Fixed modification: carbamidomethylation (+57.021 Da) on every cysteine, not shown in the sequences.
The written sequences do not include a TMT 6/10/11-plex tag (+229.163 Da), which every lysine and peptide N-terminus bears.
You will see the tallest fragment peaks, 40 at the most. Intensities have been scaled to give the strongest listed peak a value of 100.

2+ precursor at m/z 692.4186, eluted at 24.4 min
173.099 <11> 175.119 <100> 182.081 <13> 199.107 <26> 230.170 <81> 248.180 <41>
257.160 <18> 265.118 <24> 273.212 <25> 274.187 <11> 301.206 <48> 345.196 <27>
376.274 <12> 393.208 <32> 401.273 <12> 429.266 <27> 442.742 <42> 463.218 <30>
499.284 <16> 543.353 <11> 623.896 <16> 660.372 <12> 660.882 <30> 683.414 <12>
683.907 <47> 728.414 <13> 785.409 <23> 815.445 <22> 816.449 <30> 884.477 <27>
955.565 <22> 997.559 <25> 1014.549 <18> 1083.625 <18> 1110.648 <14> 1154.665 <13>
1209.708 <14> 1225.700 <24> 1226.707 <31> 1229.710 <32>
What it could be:
1. AQGGNQVIIVR: firm
Intensity explained: 50%; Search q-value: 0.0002; Residues the ladder does not order: G3-Q6
Peak annotations:
- y1, 175.12
- intact tag, 230.17
- b1, 301.21
- precursor-NH3^2, 683.91
- b7, 884.48
- b2, 429.27
- a1, 273.21
- b8, 997.56
- b6, 785.41
- y9, 955.57
- y10, 1083.63
- y2-NH3, 257.16
- b10, 1209.71
- b9, 1110.65
- precursor-H2O^2, 683.41
- a2, 401.27
- y2, 274.19

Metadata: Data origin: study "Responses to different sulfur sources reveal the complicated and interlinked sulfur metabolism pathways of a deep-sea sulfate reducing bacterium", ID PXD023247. In terms of species, the sample is from Oceanidesulfovibrio marinus. Sample details: run type: fraction series; strain: CS1; material: cells. Proteolysis was carried out with trypsin. Setup: Q Exactive Plus, HCD.